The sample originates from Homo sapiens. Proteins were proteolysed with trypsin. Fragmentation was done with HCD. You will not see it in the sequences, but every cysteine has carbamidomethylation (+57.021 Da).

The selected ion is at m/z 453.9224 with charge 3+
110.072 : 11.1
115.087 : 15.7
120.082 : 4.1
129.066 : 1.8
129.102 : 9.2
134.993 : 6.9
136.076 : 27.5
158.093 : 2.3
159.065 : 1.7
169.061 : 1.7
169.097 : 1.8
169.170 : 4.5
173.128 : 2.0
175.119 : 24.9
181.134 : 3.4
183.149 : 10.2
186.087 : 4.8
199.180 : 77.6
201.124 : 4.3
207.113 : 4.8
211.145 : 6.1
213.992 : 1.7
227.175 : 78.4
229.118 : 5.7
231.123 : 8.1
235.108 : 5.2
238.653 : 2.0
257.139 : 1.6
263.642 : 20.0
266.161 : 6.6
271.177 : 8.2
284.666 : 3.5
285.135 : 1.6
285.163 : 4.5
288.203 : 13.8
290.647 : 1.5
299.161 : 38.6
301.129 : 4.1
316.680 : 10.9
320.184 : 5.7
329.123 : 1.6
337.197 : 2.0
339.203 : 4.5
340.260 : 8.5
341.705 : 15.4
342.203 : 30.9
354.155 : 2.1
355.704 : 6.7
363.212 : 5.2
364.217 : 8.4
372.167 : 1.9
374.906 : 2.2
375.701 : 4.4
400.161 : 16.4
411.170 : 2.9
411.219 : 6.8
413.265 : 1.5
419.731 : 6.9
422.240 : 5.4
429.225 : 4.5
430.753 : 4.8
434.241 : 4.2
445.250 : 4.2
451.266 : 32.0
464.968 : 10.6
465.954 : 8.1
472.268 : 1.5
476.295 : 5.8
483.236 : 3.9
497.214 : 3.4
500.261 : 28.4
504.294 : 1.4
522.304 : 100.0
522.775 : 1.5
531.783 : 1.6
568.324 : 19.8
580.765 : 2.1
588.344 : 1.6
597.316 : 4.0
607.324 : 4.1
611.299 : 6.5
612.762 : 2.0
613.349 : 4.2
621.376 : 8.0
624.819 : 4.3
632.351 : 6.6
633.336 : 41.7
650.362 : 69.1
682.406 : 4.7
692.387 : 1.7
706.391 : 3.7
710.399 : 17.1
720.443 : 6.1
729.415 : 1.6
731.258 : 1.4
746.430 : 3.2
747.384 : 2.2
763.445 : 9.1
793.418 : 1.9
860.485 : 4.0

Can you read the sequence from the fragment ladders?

With a charge of 3+, the precursor at m/z 453.9224 amounts to 1358.745 Da as a neutral molecule.

y ions read from the C-terminal end; the starting point is water plus a proton (19.018):
y1 175.119: +156.101 = R
y2 288.203: +113.084 = L/I
y3 451.266: +163.063 = Y
y4 522.304: +71.038 = A
y5 650.362: +128.058 = Q
y6 763.445: +113.083 = L/I
Intact peptide (MH+) less the final y ion: 596.31 = a gap, not read here

In the b series, reading runs from the N-terminus and begins at a proton (1.007):
b2 266.161: +265.154 = a gap (could be H + K, in either order)
b3 429.225: +163.064 = Y
b4 500.261: +71.036 = A
b5 597.316: +97.055 = P
b6 710.399: +113.083 = L/I

These steps get as far as <265.154>YAPLQAYLR, leaving the gaps open. L = Leu or Ile.

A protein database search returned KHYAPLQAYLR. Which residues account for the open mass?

Gap 265.154 -> KH (265.154)
Calculated mass 1358.746 Da; observed 1358.745 Da.

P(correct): 0.99
Peaks accounted for:
| m/z | ion |
|---|---|
| 175.119 | y1 |
| 288.203 | y2 |
| 451.266 | y3 |
| 522.304 | y4 |
| 650.362 | y5 |
| 763.445 | y6 |
| 430.753 | y7²⁺ |
| 266.161 | b2 |
| 429.225 | b3 |
| 500.261 | b4 |
| 597.316 | b5 |
| 299.161 | b5²⁺ |
| 710.399 | b6 |
| 355.704 | b6²⁺ |
| 419.731 | b7²⁺ |
| 158.093 | y1-NH3 |
| 271.177 | y2-NH3 |
| 434.241 | y3-NH3 |
| 504.294 | y4-H2O |
| 633.336 | y5-NH3 |
| 422.240 | y7-NH3²⁺ |
| 483.236 | b4-NH3 |
| 290.647 | b5-NH3²⁺ |
| 692.387 | b6-H2O |
| 472.268 | a4 |
| 682.406 | a6 |
| 169.097 | int AP |
| 183.149 | int PL-CO |
| 207.113 | int YA-CO |
| 211.145 | int PL |
| 235.108 | int YA |
| 301.129 | int HY |
| 339.203 | int PLQ |
| 372.167 | int HYA |
| 110.072 | H immonium |
| 136.076 | Y immonium |